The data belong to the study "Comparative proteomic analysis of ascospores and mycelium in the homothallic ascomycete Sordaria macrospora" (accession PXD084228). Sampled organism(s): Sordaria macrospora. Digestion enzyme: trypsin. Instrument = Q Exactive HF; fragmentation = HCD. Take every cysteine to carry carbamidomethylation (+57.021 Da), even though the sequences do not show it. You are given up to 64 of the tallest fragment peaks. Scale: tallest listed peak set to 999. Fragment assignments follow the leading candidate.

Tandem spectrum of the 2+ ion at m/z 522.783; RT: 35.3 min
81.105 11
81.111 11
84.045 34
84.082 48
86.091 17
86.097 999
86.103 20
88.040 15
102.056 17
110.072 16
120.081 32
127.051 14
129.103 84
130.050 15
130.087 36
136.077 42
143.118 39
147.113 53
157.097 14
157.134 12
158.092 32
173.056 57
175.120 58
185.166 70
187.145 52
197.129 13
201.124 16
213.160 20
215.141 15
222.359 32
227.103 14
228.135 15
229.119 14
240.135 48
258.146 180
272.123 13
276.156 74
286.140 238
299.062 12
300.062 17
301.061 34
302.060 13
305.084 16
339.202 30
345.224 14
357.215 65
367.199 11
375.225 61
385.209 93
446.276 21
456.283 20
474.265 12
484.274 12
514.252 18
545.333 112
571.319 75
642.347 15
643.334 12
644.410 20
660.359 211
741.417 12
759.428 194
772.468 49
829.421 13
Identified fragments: 84.045: imm E-18 | 86.097: imm L/I | 102.056: a1 | 129.103: int VG-28 | 157.097: int VG | 158.092: y1-17 | 175.120: y1 | 201.124: a2 | 229.119: b2 | 258.146: a3 | 286.140: b3 | 357.215: a4 | 367.199: b4-18 | 385.209: b4 | 514.252: b5 | 642.347: y6-18 | 643.334: y6-17 | 660.359: y6 | 741.417: y7-18 | 759.428: y7
Top candidate: EVGVESLGVR (low)